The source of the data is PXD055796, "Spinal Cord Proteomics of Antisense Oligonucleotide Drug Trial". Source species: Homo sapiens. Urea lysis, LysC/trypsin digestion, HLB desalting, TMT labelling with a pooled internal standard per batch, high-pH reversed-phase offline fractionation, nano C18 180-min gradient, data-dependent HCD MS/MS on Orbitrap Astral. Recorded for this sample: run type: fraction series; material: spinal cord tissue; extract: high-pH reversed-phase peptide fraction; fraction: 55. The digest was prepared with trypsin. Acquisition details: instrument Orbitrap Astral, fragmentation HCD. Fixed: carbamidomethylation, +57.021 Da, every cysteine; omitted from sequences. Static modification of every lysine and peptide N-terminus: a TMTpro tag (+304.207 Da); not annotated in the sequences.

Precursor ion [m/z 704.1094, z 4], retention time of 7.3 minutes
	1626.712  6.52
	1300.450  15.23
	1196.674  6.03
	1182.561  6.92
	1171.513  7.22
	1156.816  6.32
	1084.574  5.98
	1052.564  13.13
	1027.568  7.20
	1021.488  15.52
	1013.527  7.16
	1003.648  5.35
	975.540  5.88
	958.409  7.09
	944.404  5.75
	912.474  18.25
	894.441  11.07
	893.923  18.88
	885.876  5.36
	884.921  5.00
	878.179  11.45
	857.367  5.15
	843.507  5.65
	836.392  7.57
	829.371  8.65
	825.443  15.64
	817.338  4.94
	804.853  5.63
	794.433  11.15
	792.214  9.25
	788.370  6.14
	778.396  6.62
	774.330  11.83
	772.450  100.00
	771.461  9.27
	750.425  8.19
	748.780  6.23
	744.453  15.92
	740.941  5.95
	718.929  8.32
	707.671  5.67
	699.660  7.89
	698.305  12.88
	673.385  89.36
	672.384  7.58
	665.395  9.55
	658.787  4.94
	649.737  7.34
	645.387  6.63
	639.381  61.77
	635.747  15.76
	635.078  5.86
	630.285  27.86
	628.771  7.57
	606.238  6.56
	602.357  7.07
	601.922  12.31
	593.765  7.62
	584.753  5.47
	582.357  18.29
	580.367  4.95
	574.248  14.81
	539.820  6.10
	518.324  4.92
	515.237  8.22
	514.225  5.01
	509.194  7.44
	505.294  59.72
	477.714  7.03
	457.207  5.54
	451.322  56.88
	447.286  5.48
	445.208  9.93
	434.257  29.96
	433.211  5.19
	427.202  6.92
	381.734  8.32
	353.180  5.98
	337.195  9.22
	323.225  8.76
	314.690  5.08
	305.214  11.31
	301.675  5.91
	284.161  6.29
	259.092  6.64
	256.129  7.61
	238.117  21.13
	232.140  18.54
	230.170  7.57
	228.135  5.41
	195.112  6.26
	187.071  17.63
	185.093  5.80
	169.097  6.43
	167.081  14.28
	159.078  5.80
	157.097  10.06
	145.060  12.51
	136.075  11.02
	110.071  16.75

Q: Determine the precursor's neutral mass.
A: (m/z − 1.00728) × 4 = 2812.408 Da.

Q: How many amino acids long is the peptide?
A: Residue count: 22.

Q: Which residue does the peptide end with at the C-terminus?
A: K, that is, lysine.

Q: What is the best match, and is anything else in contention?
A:
#1 EAPAVPSAPPSYEEATSGEGMK (prob. 99%)

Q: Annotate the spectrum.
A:
136.075  Imm-Y
145.060  internal SG
157.097  internal PS-CO
159.078  internal SA
167.081  internal PS-H2O
169.097  internal AP
185.093  internal PS
187.071  internal GE
195.112  internal PP
238.117  internal PSA-H2O
256.129  internal PSA
259.092  internal EE
284.161  internal VPS
305.214  cleaved tag
353.180  internal PSAP
434.257  b1
445.208  internal PPSY
451.322  y1
505.294  b2
574.248  internal PPSYE
582.357  y2
602.357  b3
606.238  internal PSYEE
639.381  y3
645.387  a4
673.385  b4
744.453  a5
750.425  y4-H2O
772.450  b5
788.370  y12-NH3(2+)
825.443  y5
836.392  y13-H2O(2+)
884.921  y14-H2O(2+)
893.923  y14(2+)
912.474  y6
1013.527  y7
1021.488  y17(2+)
1027.568  b8
1084.574  y8

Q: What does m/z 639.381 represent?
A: m/z 639.381, ion y3, the last 3 residues (GMK), charge 1+.

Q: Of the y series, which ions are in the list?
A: y1, y2, y3, y5, y6, y7, y8, y14 and y17.